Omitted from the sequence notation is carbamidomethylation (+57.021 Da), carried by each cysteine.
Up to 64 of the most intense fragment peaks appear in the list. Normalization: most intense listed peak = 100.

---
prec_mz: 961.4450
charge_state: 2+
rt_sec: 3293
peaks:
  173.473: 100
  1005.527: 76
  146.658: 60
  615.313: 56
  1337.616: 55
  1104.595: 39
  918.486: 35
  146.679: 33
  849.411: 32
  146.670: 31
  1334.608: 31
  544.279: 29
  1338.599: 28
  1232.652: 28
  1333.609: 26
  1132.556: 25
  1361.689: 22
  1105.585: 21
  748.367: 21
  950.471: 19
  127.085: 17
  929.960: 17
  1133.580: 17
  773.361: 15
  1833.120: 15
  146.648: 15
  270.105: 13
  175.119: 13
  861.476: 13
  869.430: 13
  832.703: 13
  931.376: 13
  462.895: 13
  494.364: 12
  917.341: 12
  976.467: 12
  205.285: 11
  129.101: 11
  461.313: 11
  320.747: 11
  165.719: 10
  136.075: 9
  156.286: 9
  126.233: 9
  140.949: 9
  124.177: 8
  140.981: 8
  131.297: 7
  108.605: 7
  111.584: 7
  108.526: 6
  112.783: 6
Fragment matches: y1 +R at 175.119 | y8 at 861.476 | y9 +G at 918.486 | y10 +S at 1005.527 | y11 +V at 1104.595 | y12 +Q at 1232.652 | y13 +E at 1361.689
Matches: {"GGAEDMEQVSGGTTNTVLR": "probable, 90%"}
Chemical formula: C76H128N24O32S; Theoretical neutral mass: 1920.8847 Da; Bonds covered: 7 of 18; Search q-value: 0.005; Observed mass: 1920.875 Da; Order not fixed by the main ion series: G1-M6, G12-L18

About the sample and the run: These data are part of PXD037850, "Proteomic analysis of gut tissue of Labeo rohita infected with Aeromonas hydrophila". Derived from Labeo rohita. Conditions of this sample: material: intestine tissue; treatment: vehicle (PBS injection); time: 48 hours post infection. The protease here was trypsin. These are HCD spectra acquired on Orbitrap Fusion.